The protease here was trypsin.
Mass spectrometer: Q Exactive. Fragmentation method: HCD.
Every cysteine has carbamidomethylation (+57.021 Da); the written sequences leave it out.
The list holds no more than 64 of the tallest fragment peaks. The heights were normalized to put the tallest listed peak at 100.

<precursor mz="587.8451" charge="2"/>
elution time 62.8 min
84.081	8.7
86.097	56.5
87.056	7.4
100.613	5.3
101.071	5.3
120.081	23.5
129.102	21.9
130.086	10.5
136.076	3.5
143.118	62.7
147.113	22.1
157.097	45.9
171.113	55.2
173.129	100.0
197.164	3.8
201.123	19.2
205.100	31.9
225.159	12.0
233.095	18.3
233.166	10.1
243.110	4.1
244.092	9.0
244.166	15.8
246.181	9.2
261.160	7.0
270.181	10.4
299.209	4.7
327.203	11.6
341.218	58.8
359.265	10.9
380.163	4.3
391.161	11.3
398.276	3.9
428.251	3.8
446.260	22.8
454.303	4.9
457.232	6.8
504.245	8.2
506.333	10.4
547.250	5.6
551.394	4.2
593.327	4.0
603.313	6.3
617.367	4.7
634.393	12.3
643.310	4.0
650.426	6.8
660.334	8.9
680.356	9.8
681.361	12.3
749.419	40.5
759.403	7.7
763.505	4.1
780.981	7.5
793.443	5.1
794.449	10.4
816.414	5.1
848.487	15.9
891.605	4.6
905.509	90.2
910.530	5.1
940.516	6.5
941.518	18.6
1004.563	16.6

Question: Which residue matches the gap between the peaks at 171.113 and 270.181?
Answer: The separation is 99.068, consistent with valine (V) at residue mass 99.068.

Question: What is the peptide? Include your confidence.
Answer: {"GLVGVDQFLVK": "confident"}

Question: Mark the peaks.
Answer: 84.081 = immonium K-NH3, 86.097 = immonium L/I, 101.071 = immonium Q, 120.081 = immonium F, 129.102 = y(1)-H2O, 130.086 = y(1)-NH3, 143.118 = a(2), 147.113 = y(1), 157.097 = int. VG, 171.113 = b(2), 233.166 = int. FL-CO, 244.092 = int. DQ, 246.181 = y(2), 261.160 = int. FL, 270.181 = b(3), 299.209 = a(4), 327.203 = b(4), 359.265 = y(3), 391.161 = int. DQF, 504.245 = int. DQFL, 506.333 = y(4), 617.367 = y(5)-NH3, 634.393 = y(5), 749.419 = y(6), 848.487 = y(7), 905.509 = y(8)